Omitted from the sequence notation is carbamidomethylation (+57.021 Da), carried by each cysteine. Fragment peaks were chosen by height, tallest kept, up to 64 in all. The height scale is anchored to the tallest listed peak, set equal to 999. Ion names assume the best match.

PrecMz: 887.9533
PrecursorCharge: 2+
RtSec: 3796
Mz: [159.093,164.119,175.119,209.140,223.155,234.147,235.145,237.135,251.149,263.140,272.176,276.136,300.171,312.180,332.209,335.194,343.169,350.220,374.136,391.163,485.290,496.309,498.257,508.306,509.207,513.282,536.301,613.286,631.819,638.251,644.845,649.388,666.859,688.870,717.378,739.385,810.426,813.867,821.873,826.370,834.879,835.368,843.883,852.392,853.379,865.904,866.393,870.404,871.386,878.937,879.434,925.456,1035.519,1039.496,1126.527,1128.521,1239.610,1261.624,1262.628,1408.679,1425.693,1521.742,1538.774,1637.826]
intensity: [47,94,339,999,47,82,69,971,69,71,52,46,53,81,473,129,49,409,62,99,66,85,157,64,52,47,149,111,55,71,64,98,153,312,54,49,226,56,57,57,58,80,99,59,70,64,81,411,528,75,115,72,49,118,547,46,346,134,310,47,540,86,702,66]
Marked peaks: 175.119: y1 +R, 312.180: y2 +H, 739.385: y6, 810.426: y7 +A, 925.456: y8 +D, 1039.496: y9 +N, 1126.527: y10 +S, 1239.610: y11 +L, 1425.693: y12 +W, 1538.774: y13 +I, 1637.826: y14 +V, 237.135: b2 +HV, 350.220: b3 +I, 536.301: b4 +W, 649.388: b5 +L, 1408.679: y12-17, 1521.742: y13-17, 332.209: b3-18, 209.140: a2, 508.306: a4, 879.434: precursor-17^2, 223.155: IH-28 internal, 251.149: IH internal, 272.176: IW-28 internal, 300.171: IW internal, 159.093: imm(W)
Possible peptides:
* HVIWLSNDANEAIHR	99%
Molecular formula: C78H119N25O23; Monoisotopic mass: 1773.8911 Da; Precursor error: +0.6 ppm; Observed mass: 1773.892 Da; Residues whose order the peaks leave open: N10-I13

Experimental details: Derived from Bombyx mori. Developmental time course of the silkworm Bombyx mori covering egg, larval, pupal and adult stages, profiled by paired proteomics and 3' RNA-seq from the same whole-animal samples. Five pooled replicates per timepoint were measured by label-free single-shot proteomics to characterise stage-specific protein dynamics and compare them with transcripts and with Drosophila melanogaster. The sample: material: whole animal; time: pupa, day 3 post-pupation; stage: pupa. The peptides come from proteins digested with trypsin. Acquired on Orbitrap Exploris 480 with HCD.